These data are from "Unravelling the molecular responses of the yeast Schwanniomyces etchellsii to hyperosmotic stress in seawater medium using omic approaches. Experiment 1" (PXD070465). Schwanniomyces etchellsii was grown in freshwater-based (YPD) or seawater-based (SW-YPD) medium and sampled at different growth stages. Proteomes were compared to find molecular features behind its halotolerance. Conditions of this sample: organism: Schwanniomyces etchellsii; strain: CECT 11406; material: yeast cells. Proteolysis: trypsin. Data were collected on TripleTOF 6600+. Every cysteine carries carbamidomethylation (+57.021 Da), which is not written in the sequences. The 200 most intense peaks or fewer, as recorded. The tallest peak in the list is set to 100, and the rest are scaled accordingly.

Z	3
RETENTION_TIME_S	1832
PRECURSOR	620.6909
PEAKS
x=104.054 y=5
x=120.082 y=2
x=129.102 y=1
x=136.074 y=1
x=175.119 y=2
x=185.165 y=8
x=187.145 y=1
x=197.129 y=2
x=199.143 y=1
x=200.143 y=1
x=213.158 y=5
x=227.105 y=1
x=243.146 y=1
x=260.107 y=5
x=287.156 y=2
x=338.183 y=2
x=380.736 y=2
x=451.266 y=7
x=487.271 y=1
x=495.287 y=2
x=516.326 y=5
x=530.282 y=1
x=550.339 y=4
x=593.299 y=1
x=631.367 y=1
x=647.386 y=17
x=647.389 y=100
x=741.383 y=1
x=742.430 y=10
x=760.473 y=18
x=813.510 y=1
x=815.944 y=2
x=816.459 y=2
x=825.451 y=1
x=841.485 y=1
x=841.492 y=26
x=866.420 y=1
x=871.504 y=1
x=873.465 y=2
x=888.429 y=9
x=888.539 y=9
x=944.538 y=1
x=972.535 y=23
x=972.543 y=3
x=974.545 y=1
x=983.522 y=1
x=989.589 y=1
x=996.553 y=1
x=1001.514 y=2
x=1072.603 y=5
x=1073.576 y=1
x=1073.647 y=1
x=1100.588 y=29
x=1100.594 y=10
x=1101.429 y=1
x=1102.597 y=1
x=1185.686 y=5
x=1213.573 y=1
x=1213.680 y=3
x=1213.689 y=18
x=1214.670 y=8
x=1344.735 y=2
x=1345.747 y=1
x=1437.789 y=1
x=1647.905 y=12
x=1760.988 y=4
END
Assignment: VLFRPEVMQLPVIYR
Match confidence: 99%
Next best: none close
Molecular formula: C88H142N22O20S; Share of listed intensity explained: 70%; Cleavages seen: 12 of 14; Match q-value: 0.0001; Order taken from the database: F3-R4, P5-E6
Peaks accounted for: 104.054 -> immonium M, 120.082 -> immonium F, 136.074 -> immonium Y, 175.119 -> y1, 185.165 -> a2, 197.129 -> PV internal, 213.158 -> b2, 260.107 -> MQ internal, 338.183 -> y2, 380.736 -> y6(2+), 451.266 -> y3, 516.326 -> b4, 550.339 -> y4, 647.389 -> y5, 742.430 -> b6, 760.473 -> y6, 815.944 -> y13-17(2+), 841.492 -> b7, 871.504 -> y7-17, 888.539 -> y7, 944.538 -> a8, 972.535 -> b8, 1072.603 -> a9, 1100.594 -> b9, 1185.686 -> a10, 1213.680 -> b10, 1344.735 -> y11, 1345.747 -> y11+i, 1647.905 -> y13, 1760.988 -> y14